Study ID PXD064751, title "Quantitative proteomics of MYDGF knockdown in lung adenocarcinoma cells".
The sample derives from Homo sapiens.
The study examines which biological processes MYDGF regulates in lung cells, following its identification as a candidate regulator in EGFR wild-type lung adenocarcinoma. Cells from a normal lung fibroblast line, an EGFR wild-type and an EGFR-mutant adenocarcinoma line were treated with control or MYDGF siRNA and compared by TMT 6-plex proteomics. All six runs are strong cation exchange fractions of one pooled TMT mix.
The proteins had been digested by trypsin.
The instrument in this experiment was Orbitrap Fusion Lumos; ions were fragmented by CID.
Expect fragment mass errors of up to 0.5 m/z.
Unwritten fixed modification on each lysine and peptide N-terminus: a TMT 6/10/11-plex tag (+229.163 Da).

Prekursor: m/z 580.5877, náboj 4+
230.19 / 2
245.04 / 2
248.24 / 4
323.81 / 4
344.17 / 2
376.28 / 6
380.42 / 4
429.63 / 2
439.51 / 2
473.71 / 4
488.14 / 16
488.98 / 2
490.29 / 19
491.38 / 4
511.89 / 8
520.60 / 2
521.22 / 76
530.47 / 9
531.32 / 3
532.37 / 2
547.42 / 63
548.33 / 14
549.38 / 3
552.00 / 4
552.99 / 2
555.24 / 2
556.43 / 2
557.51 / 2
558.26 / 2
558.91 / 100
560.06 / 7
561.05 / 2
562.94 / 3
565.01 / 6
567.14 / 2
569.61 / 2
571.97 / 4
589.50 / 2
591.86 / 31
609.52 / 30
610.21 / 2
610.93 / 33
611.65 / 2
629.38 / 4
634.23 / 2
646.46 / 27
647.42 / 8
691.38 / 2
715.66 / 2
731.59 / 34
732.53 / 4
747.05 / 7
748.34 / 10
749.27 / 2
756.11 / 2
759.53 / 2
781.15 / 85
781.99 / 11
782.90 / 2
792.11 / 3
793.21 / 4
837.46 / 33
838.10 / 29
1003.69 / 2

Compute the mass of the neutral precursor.
Subtract 1.00728 from the m/z and multiply the result by 4: 2318.322 Da.

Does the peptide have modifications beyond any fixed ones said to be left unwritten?
Yes: oxidation on M9.

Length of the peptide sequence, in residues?
Length: 15 residues.

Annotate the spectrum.
376.28 y1 +K | 490.29 y2 +N | 547.42 y3 +G | 646.46 y4 +V | 323.81 y4^2+ | 380.42 y5^2+ +L | 552.00 y8^2+ +PM[+15.9949]V | 609.52 b7^2+ | 731.59 b9^2+ +PM[+15.9949] | 781.15 b10^2+ +V | 837.46 b11^2+ +L | 530.47 y3-17 | 629.38 y4-17 | 491.38 y2 isotope | 531.32 y3-17 isotope | 548.33 y3 isotope | 647.42 y4 isotope

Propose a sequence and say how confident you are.
* VKDSDDVPM[+15.9949]VLVGNK [near certain]